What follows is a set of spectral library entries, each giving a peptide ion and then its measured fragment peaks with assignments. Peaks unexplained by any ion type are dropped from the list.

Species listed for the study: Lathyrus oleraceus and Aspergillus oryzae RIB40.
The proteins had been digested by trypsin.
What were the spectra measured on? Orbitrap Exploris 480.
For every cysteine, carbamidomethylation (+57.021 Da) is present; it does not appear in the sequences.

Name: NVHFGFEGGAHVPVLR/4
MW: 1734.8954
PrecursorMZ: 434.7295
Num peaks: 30
120.081 79 Imm-F
175.119 15 y1+
186.124 6 a2+
197.129 3 internal-VP
205.098 6 internal-FG
209.139 8 internal-VH-CO
237.135 10 internal-VH
242.665 14 y4++
266.124 4 internal-GAH
271.177 4 y2-NH3+
285.134 3 internal-HF
288.204 7 y2+
323.145 15 internal-GGAH
351.174 8 b3+
360.728 9 y6++
387.273 6 y3+
424.759 6 y8++
453.270 44 y9++
467.301 4 y4-NH3+
484.324 100 y4+
508.273 3 y14+++
508.785 27 y10-H2O++
517.795 11 y10++
538.242 4 b5-NH3+
555.269 11 b5+
583.394 24 y5+
674.344 4 a6+
693.370 3 y13++
702.335 8 b6+
720.457 5 y6+
P(correct): 99%